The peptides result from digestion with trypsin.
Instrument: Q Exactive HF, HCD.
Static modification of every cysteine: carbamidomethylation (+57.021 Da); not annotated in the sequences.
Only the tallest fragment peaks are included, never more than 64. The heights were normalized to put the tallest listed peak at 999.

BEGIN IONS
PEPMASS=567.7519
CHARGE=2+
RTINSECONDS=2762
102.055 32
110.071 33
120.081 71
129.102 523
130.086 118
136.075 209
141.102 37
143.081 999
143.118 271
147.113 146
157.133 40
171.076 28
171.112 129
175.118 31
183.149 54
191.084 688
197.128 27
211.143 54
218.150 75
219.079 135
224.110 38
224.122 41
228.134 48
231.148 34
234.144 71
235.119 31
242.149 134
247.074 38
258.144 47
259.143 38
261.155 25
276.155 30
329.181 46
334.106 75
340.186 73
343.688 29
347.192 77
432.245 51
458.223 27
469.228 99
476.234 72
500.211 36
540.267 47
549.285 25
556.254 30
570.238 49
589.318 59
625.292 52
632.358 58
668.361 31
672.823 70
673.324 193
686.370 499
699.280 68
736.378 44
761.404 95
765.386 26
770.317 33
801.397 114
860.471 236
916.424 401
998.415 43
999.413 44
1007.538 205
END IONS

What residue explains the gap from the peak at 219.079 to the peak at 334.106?
The two peaks differ by 115.027; this matches aspartate (D), residue mass 115.027.

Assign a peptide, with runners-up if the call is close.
{"SMDDPLEEAK": "99%"}

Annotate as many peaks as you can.
102.055  immonium E
129.102  y1-H2O+
130.086  y1-NH3+
147.113  y1+
191.084  a2+
218.150  y2+
219.079  b2+
329.181  y3-H2O+
334.106  b3+
340.186  internal PLE
343.688  y6++
347.192  y3+
458.223  y4-H2O+
469.228  internal PLEE
476.234  y4+
540.267  internal PLEEA
589.318  y5+
668.361  y6-H2O+
686.370  y6+
801.397  y7+
916.424  y8+

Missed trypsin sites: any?
No, none.

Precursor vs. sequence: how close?
A theoretical m/z of 567.7528 puts the error at -1.6 ppm.